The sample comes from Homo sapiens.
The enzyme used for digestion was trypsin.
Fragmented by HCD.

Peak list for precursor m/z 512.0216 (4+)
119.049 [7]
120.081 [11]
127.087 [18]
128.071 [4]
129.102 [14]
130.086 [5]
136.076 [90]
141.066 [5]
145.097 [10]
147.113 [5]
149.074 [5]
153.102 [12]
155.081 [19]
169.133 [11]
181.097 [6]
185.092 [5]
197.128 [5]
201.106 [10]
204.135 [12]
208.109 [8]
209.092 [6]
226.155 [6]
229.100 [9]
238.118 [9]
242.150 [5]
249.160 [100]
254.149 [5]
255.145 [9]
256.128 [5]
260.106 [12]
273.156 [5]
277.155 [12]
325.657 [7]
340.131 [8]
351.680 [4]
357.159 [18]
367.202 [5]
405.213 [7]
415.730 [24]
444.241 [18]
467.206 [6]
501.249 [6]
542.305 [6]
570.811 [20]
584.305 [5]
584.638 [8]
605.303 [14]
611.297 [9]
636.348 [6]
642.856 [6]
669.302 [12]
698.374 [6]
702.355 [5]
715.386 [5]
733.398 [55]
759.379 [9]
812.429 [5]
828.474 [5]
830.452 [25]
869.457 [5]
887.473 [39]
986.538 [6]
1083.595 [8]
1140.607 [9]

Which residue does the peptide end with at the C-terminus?
Lysine (K).

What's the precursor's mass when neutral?
2044.057 Da, i.e. (m/z − 1.00728) × 4.

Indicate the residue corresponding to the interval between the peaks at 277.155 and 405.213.
Observed 128.058, residue mass 128.059, matched to glutamine (Q).

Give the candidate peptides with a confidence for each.
YIQPM(ox)QKGPVGPPFREGK 0.99

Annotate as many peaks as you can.
y1 = 147.113, y2 = 204.135, y5 = 636.348, y6 = 733.398, y6^2 = 367.202, y7 = 830.452, y7^2 = 415.730, y8 = 887.473, y8^2 = 444.241, y9 = 986.538, y10 = 1083.595, y10^2 = 542.305, y11 = 1140.607, y11^2 = 570.811, b2 = 277.155, b3 = 405.213, y1-H2O = 129.102, y1-NH3 = 130.086, y6-H2O = 715.386, y8-H2O = 869.457, a2 = 249.160, int(GP-CO) = 127.087, int(GP) = 155.081, int(PV-CO) = 169.133, int(PV) = 197.128, int(IQ) = 242.150, int(GPV) = 254.149, int(PM(ox)QK) = 501.249, imm F = 120.081, imm Y = 136.076